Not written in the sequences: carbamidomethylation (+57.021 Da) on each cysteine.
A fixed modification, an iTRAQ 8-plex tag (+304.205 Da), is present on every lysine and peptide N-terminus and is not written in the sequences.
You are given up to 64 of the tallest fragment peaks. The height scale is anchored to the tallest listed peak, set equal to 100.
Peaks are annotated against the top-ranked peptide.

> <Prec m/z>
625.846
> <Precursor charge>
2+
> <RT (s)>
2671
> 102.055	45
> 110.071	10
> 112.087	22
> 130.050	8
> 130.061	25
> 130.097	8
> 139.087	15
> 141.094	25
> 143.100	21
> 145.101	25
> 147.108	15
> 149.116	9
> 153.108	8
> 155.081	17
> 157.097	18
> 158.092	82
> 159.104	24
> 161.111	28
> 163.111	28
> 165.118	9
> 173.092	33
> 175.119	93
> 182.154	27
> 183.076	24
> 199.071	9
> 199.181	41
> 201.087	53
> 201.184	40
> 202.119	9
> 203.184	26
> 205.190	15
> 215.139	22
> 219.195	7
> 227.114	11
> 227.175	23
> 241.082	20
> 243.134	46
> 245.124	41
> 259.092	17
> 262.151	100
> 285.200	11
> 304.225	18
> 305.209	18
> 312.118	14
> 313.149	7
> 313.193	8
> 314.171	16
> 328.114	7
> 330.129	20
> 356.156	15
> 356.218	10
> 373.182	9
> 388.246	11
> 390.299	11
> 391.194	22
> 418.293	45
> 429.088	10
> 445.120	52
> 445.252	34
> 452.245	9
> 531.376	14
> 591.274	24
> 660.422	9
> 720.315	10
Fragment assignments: y1+ at 175.119; y2+ at 262.151; y3+ at 391.194; y5+ at 591.274; y6+ at 720.315; b1+ at 418.293; b2+ at 531.376; b3+ at 660.422; y1-NH3+ at 158.092; y2-NH3+ at 245.124; y3-H2O+ at 373.182; a1+ at 390.299; internal EAE-H2O at 312.118; internal IEA at 314.171; internal EAE at 330.129; imm. E at 102.055; imm. R-NH3 at 112.087; whole tag at 305.209
Candidates, best first:
1) IIEAEESR	0.99
Calculated mass: 1249.6821 Da
Cleavages seen: 6 of 7
Protein: DnaJ homolog subfamily C member 11 (Dnajc11, A6IUF7)
Precursor neutral mass: 1249.677 Da

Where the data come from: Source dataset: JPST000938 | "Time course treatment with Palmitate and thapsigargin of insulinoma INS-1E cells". This sample is of Rattus rattus origin. Sample details: material: INS-1E insulinoma cells; strain: INS-1E. The sample was digested using trypsin. Instrument and fragmentation method: LTQ Orbitrap Velos, HCD.